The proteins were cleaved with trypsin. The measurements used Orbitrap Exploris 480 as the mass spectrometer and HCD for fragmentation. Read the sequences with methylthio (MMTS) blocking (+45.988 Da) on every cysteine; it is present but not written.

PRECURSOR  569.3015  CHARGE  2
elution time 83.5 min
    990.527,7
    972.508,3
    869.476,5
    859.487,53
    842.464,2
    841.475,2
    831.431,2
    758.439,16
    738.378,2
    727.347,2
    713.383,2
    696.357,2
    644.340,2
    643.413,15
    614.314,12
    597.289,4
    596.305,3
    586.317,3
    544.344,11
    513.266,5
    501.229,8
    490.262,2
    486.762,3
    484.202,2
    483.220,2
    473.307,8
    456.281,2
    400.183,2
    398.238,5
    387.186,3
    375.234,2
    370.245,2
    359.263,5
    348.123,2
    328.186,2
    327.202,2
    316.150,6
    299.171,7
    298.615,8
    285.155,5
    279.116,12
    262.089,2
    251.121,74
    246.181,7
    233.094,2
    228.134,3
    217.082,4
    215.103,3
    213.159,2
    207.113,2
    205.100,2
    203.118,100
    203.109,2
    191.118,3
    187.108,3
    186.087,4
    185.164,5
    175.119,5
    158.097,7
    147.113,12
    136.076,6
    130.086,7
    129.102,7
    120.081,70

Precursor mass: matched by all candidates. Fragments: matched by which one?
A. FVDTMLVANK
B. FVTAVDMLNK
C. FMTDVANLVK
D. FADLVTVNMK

C, peptide FMTDVANLVK. Compare the matched b and y ions: 3 for A, 2 for B, 10 for C and 2 for D.

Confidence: 0.99
Assignments: immonium F at 120.08; y1-H2O at 129.10; y1-NH3 at 130.09; y1 at 147.11; LV-CO internal at 185.16; AN internal at 186.09; DV-CO internal at 187.11; MT-CO internal at 205.10; LV internal at 213.16; DV internal at 215.10; TD internal at 217.08; NL internal at 228.13; MT internal at 233.09; y2 at 246.18; a2 at 251.12; b2 at 279.12; VAN internal at 285.16; ANL internal at 299.17; TDV internal at 316.15; NLV internal at 327.20; MTD internal at 348.12; y3 at 359.26; TDVA internal at 387.19; VANL internal at 398.24; DVAN internal at 400.18; y4-NH3 at 456.28; y4 at 473.31; y9-H2O^2 at 486.76; y5 at 544.34; y6 at 643.41; y7 at 758.44; y8-H2O at 841.48; y8-NH3 at 842.46; y8 at 859.49; y9-H2O at 972.51; y9 at 990.53